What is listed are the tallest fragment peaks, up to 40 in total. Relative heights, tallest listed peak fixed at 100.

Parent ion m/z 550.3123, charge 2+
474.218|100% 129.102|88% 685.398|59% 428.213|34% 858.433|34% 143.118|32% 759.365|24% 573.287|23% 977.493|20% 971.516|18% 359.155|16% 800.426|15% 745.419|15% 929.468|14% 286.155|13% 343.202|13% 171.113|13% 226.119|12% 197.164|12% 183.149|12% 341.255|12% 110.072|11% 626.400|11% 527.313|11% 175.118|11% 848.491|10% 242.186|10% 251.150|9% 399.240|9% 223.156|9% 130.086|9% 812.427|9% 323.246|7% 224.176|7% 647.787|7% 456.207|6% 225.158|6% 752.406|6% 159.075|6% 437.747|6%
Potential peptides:
#1 KLVWVPS(fo)DK (fairly high)
Monoisotopic mass: 1098.6073 Da | Precursor mass error: +2.5 ppm | Matched intensity: 51% | Cleavages seen: 5 of 8
Peak labels: 129.102: y1-18 | 130.086: y1-17 | 224.176: b2-18 | 225.158: b2-17 | 242.186: b2 | 323.246: b3-18 | 341.255: b3 | 359.155: y3-18 | 399.240: int. LVW | 456.207: y4-18 | 474.218: y4 | 573.287: y5 | 626.400: b5 | 759.365: y6 | 858.433: y7 | 971.516: y8

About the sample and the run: Digestion of the proteins employed trypsin. Spectra were recorded on Orbitrap Fusion Lumos using HCD fragmentation.